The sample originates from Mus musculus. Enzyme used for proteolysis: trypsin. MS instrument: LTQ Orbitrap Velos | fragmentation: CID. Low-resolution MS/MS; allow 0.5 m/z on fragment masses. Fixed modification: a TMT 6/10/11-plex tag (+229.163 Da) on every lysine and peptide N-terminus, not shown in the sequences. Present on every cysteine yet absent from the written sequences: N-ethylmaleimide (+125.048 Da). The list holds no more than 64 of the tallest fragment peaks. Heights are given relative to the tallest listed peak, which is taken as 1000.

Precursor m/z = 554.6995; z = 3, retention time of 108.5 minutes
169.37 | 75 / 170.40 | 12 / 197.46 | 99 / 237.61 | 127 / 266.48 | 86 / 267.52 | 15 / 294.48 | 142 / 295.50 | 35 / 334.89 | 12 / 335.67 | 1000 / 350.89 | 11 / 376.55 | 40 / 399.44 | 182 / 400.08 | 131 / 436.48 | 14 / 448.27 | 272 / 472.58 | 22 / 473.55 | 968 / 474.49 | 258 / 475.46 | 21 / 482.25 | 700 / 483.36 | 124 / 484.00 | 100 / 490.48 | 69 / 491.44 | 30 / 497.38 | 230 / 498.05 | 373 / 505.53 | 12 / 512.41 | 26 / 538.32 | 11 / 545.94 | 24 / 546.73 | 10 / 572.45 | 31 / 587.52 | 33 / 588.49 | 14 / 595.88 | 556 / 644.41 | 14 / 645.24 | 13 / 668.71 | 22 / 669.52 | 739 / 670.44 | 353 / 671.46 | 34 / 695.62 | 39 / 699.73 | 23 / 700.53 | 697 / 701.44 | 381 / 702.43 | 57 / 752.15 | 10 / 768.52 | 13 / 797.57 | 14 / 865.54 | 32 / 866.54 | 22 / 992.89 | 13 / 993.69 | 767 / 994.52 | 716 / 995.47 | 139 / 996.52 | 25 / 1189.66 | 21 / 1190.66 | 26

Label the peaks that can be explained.
572.45 = y3 +VPK, 669.52 = y4 +P, 865.54 = y6 +PV, 482.25 = y7++ +P, 587.52 = b3 +MLI, 294.48 = b3++, 700.53 = b4 +L, 797.57 = b5 +P, 399.44 = b5++, 448.27 = b6++ +P, 993.69 = b7 +V, 497.38 = b7++, 545.94 = b8++ +P, 595.88 = b9++ +V, 237.61 = y2++ or b2++, 588.49 = b3 M+1, 670.44 = y4 M+1, 701.44 = b4 M+1, 866.54 = y6 M+1

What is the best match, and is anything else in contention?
{"MLILPPVPVPK": 0.99}

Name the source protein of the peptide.
Growth hormone receptor (Ghr, P16882), residues 304 to 314.

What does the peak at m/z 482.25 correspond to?
At m/z 482.25: y7++, corresponding to the last 7 residues (PPVPVPK), charge 2+.

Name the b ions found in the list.
b3, b4, b5, b6, b7, b8 and b9.